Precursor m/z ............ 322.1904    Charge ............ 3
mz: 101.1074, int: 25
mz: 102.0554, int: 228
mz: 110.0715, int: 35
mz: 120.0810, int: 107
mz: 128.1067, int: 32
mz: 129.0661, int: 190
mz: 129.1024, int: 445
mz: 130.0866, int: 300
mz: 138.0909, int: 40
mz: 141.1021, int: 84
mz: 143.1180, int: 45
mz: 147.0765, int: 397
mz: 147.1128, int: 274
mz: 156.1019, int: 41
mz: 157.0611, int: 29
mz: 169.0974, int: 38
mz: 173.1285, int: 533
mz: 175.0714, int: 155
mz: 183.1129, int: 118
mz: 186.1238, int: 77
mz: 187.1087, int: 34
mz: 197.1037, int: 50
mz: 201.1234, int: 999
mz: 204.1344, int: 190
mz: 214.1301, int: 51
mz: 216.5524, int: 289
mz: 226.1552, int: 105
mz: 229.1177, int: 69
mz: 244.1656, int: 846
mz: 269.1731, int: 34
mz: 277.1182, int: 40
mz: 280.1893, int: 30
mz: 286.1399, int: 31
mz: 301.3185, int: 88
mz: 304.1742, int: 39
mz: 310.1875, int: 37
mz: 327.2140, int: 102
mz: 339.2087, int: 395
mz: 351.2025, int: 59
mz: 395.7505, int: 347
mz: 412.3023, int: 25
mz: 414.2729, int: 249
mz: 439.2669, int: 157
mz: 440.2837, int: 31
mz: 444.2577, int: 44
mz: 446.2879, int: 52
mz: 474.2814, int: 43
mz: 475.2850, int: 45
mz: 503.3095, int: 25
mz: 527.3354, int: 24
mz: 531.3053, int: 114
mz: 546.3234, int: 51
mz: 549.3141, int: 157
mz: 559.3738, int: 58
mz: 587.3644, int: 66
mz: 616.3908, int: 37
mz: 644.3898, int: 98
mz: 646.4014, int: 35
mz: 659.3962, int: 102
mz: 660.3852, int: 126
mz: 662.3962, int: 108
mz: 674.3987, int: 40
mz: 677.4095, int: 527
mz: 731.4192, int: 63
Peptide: SSIGRLFGK [0.99]
PTMs: none
Theoretical neutral mass: 963.5502 Da
Mass error: -0.8 ppm
Intensity explained: 41%
Bonds covered: 6 of 8
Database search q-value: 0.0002
Precursor neutral mass: 963.549 Da
Annotation: 101.11 imm. K | 120.08 imm. F | 129.10 y1-H2O | 130.09 y1-NH3 | 147.08 a2 | 147.11 y1 | 157.06 b2-H2O | 175.07 b2 | 186.12 y2-H2O | 187.11 y2-NH3 | 204.13 y2 | 327.21 internal-IGR | 339.21 y6 2+ | 351.20 y3 | 395.75 y7 2+ | 439.27 y8 2+ | 474.28 internal-GRLF | 660.39 y6-NH3 | 677.41 y6

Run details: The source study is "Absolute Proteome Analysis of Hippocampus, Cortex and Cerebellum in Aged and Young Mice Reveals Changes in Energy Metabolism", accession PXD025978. Origin (species): Mus musculus. Sample conditions: strain: C57BL/10J; extract: SDS lysate, MED FASP LysC and trypsin digest. The peptides result from digestion with trypsin. Instrument: Q Exactive HF (fragmentation by HCD).